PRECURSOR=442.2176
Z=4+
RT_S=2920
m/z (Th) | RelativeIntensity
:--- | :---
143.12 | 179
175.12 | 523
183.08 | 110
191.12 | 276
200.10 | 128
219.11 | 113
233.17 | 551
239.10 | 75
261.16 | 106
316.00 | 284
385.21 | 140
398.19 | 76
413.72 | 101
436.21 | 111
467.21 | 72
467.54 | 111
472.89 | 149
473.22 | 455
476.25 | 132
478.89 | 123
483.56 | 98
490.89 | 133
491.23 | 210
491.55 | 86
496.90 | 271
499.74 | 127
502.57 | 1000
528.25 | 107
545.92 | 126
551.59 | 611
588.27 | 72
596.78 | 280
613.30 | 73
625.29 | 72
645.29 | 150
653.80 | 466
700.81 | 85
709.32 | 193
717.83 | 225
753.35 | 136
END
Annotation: 175.12 = y1+, 191.12 = int. FA-CO, 200.10 = int. AQ, 219.11 = int. FA, 233.17 = a2+, 261.16 = b2+, 385.21 = y6++, 398.19 = y9+++, 436.21 = y10+++, 476.25 = y4+, 478.89 = y11+++, 491.23 = y8-NH3++, 499.74 = y8++, 502.57 = y12+++, 551.59 = y13+++, 588.27 = y9-NH3++, 596.78 = y9++, 613.30 = y5+, 645.29 = y10-NH3++, 653.80 = y10++, 709.32 = y11-NH3++, 717.83 = y11++, 753.35 = y12++
Assignment: LFAQNH[Carbamidomethyl]NDRHSVDR (doubtful, 35%); alternatively LFAQNHND[Carbamidomethyl]RHSVDR (doubtful, 35%); alternatively something else (doubtful, 30%)

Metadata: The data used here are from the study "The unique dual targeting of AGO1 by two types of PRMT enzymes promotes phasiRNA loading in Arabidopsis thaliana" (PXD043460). Organism of origin: Arabidopsis thaliana. SDS-PAGE band excised, reduced (DTT), alkylated (iodoacetamide), in-gel trypsin digest; nanoLC C18 (Easy-nLC 1000) coupled to Q Exactive Plus, positive mode, DDA top10 HCD. The sample: extract: in-gel trypsin digest. Enzyme: trypsin.